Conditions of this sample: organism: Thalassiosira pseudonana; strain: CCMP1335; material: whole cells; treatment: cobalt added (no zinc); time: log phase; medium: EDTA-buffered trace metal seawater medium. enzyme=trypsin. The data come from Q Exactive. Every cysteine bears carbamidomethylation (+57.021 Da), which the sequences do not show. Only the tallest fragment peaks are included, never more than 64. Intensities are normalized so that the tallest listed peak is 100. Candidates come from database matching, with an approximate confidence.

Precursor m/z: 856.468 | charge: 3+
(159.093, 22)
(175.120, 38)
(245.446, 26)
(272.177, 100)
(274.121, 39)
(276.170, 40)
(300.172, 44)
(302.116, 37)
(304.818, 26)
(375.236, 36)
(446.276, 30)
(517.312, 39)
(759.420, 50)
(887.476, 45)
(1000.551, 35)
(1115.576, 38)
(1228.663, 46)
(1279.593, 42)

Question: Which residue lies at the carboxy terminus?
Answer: R (arginine).

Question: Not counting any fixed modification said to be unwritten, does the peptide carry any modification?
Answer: No modification to report.

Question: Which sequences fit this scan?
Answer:
1. WIVSVEPTQVSLIDLQNQAAVTR (prob. 0.99)

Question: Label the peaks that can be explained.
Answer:
159.09 → Imm-W
175.12 → y1
272.18 → a2
276.17 → y2
300.17 → b2
375.24 → y3
446.28 → y4
517.31 → y5
759.42 → y7
887.48 → y8
1000.55 → y9
1115.58 → y10
1228.66 → y11

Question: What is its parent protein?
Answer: Clathrin heavy chain (CHC, B8C8U9, Thalassiosira pseudonana), residues 36 to 58.

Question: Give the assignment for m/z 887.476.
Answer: You are looking at y8 at m/z 887.476, which corresponds to the last 8 residues (QNQAAVTR), charge 1+.

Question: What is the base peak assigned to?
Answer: The ion a2 accounts for m/z 272.177: the first 2 residues (WI), charge 1+, minus CO.

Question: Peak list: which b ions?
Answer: b2.